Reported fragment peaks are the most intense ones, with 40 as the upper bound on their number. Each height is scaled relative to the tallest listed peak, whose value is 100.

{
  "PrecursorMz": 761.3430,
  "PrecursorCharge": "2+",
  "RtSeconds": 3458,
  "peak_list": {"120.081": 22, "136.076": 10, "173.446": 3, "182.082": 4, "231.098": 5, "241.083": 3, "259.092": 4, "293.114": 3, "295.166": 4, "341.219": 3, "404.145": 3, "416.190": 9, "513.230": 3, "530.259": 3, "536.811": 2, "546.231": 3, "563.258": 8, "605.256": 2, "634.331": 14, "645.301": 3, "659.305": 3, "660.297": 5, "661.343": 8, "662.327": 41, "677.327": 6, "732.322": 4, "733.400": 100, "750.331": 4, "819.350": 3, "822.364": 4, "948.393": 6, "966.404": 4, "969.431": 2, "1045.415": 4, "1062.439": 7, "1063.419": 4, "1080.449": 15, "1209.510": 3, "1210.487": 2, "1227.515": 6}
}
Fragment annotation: 120.081 imm. F; 1080.449 b9; 136.076 imm. Y; 1062.439 b9-H2O; 1227.515 b10; 948.393 b8-H2O; 231.098 a2; 1063.419 b9-NH3; 295.166 y2; 182.082 y1; 732.322 b6-H2O; 966.404 b8; 750.331 b6; 259.092 b2; 241.083 b2-H2O; 404.145 b3-H2O; 819.350 b7-H2O; 1209.510 b10-H2O; 1210.487 b10-NH3; 605.256 b10-H2O++
Possible sequences:
  EEYEKASENFIY: firm, 99%
Mods: none | Chemical formula: C69H96N14O25 | Precursor mass error: +2.9 ppm | Explained intensity: 34% | Bonds covered: 6 of 11 | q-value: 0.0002 | Precursor neutral mass: 1520.671 Da | Order taken from the database: Y3-A6, S7-E8

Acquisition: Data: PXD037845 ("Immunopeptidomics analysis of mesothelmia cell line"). Species: Homo sapiens. HLA class I immunopeptidome of a patient-derived epithelioid mesothelioma cell line, explored to find candidate tumor antigens (cancer testis antigens, endogenous retrovirus-derived and modified peptides) for vaccines. HLA-I peptides were immunoprecipitated from one cell line and fractionated into 10 pooled RP-HPLC fractions, each analysed by LC-MS/MS. The experiment did not involve protease digestion of the sample. The data come from Orbitrap Fusion.